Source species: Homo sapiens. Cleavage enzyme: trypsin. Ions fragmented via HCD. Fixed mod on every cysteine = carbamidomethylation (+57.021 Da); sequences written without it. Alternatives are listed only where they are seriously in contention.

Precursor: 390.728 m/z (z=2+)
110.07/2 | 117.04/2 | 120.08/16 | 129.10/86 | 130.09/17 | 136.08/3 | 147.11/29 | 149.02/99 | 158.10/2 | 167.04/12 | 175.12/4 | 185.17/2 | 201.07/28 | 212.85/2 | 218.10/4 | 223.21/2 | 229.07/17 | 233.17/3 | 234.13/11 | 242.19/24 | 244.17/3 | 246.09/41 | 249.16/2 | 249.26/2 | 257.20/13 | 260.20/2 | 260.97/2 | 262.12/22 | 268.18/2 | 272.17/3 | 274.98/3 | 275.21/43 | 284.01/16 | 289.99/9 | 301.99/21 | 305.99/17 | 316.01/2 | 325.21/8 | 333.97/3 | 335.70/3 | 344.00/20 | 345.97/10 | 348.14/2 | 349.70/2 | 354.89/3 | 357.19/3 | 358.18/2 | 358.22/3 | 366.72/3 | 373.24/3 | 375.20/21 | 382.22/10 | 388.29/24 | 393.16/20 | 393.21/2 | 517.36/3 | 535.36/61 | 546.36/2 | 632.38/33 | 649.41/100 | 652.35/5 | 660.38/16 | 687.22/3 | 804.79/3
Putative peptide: MNFLKK (confidence 99%)
Chemical formula: C36H61N9O8S
Monoisotopic mass: 779.4364 Da
Share of listed intensity explained: 65%
Precursor neutral mass: 779.441 Da
Residues whose order the peaks leave open: none
Ion assignments: Imm-F = 120.08 | y1-18 = 129.10 | y1-17 = 130.09 | y1 = 147.11 | a2 = 218.10 | b2-17 = 229.07 | internal NF-28 = 234.13 | internal LK = 242.19 | b2 = 246.09 | y2-18 = 257.20 | internal NF = 262.12 | y4^2+ = 268.18 | y2 = 275.21 | y5^2+ = 325.21 | internal NFL = 375.20 | p-17^2+ = 382.22 | y3 = 388.29 | b3 = 393.16 | y4-18 = 517.36 | y4 = 535.36 | y5-17 = 632.38 | y5 = 649.41